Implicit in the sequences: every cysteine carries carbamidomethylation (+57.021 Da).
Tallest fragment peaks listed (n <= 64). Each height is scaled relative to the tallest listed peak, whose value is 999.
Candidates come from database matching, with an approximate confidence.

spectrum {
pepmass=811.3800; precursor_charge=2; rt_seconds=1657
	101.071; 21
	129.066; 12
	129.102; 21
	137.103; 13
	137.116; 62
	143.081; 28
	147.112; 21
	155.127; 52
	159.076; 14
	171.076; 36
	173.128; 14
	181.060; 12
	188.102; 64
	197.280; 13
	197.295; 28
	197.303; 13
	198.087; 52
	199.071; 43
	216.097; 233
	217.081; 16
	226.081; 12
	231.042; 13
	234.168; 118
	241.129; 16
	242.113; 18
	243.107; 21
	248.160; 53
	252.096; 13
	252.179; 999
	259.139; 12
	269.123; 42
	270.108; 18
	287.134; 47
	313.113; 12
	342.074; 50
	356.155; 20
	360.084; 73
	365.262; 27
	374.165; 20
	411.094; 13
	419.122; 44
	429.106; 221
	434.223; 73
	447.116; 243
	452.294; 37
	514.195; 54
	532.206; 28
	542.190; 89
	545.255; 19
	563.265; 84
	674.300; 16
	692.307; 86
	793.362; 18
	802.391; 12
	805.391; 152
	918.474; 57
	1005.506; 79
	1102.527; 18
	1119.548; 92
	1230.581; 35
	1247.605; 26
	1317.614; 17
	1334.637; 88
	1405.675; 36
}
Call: NTASQNSILEEGETK at M+1
Confidence in the match: 0.90
PTMs: none
Molecular formula: C65H109N19O29
Calculated mass: 1619.7639 Da
Matched intensity: 39%
Bond coverage: 12 of 14
Source protein: Disks large-associated protein 5 (DLGAP5, Q15398)
Protein's organism: Homo sapiens
Neutral mass: 1620.745 Da (M+1 peak)
Ion assignments: 147.112 = y(1) +K, 248.160 = y(2) +T, 434.223 = y(4) +GE, 563.265 = y(5) +E, 692.307 = y(6) +E, 805.391 = y(7) +L, 918.474 = y(8) +I, 1005.506 = y(9) +S, 1119.548 = y(10) +N, 1247.605 = y(11) +Q, 1334.637 = y(12) +S, 1405.675 = y(13) +A, 216.097 = b(2) +NT, 287.134 = b(3) +A, 374.165 = b(4) +S, 129.102 = y(1)-H2O, 545.255 = y(5)-H2O, 674.300 = y(6)-H2O, 1102.527 = y(10)-NH3, 1230.581 = y(11)-NH3, 1317.614 = y(12)-NH3, 198.087 = b(2)-H2O, 199.071 = b(2)-NH3, 269.123 = b(3)-H2O, 270.108 = b(3)-NH3, 356.155 = b(4)-H2O, 188.102 = a(2), 259.139 = a(3), 101.071 = Imm-Q

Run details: Origin (species): Homo sapiens. Recorded for this sample: strain: HEK293; material: cells; extract: total proteome; method: SILAC labelling; fraction: 06. For digestion, trypsin was used. Fragmented by HCD.